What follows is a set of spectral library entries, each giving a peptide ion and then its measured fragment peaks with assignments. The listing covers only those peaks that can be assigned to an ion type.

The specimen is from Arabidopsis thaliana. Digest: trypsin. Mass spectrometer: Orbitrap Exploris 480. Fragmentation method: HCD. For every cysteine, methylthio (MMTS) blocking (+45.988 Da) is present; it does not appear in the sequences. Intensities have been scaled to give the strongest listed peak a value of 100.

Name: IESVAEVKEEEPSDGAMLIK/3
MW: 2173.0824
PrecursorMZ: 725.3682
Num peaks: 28
129.103 37 y(1)-H2O
130.087 19 y(1)-NH3
147.114 21 y(1)
159.113 22 internal-SV-CO
187.109 16 internal-SV
201.088 24 internal-AE
215.140 100 a(2)
228.172 18 internal-VK
243.135 85 b(2)
260.197 25 y(2)
300.156 25 internal-VAE
312.158 35 b(3)-H2O
330.169 25 b(3)
369.179 22 internal-KEE-H2O
373.282 19 y(3)
387.189 34 internal-KEE
516.233 26 internal-KEEE
632.383 27 y(6)
834.440 38 y(8)
837.921 20 y(15) 2+
873.442 33 y(16) 2+
931.489 80 y(9)
966.485 36 y(18) 2+
1031.007 37 y(19) 2+
1060.540 26 y(10)
1189.570 20 y(11)
1318.616 34 y(12)
1446.719 22 y(13)
Match confidence: 99%

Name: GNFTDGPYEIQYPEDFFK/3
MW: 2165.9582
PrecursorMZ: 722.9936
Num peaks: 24
120.081 49 F immonium
129.103 12 y(1)-H2O
136.076 77 Y immonium
147.114 12 y(1)
155.045 11 b(2)-NH3
155.082 8 internal-GP
172.072 27 b(2)
242.151 9 internal-IQ
294.183 12 y(2)
319.140 14 b(3)
342.131 25 internal-PED
390.167 8 internal-PYE
391.690 14 y(6) 2+
403.164 9 b(4)-NH3
441.251 15 y(3)
489.199 14 internal-PEDF
556.280 12 y(4)
636.270 9 internal-PEDFF
782.373 100 y(6)
945.438 55 y(7)
963.392 10 b(9)-H2O
964.377 7 b(9)-NH3
981.403 16 b(9)
1056.477 23 y(8)-NH3
Match confidence: 99%

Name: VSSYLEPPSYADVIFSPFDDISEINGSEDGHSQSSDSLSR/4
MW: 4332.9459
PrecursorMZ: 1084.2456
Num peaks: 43
120.081 20 F immonium
136.076 18 Y immonium
360.158 9 internal-PFD
419.194 8 b(4)-H2O
451.221 14 internal-SSYL
462.269 20 y(4)
475.184 27 internal-PFDD
516.246 8 internal-PPSYA
522.292 6 a(5)
550.285 10 b(5)
588.269 11 internal-PFDDI
631.273 82 internal-PPSYAD
661.318 15 b(6)-H2O
675.300 8 internal-PFDDIS
679.330 32 b(6)
751.361 13 y(7)
860.384 17 y(24) 3+
879.417 13 y(8)
888.391 19 y(17) 2+
966.452 22 y(9)
987.432 10 y(19)-H2O 2+
996.435 33 y(19) 2+
1052.977 11 y(20) 2+
1103.515 6 y(10)
1110.496 13 y(21) 2+
1160.530 19 y(11)
1168.003 18 y(22) 2+
1219.218 20 y(34) 3+
1241.542 17 y(23) 2+
1281.056 11 y(24)-H2O 2+
1290.058 38 y(24) 2+
1290.565 100 y(24) 2+ M+1
1309.597 14 b(12)
1325.071 16 y(25)-NH3 2+
1333.586 22 y(25) 2+
1398.615 13 y(26)-NH3 2+
1407.103 26 y(26) 2+
1408.655 28 b(13)
1548.656 8 y(15)
1549.656 12 y(15) M+1
1662.701 18 y(16)
1775.776 6 y(17)
1991.853 10 y(19)
Match confidence: 99%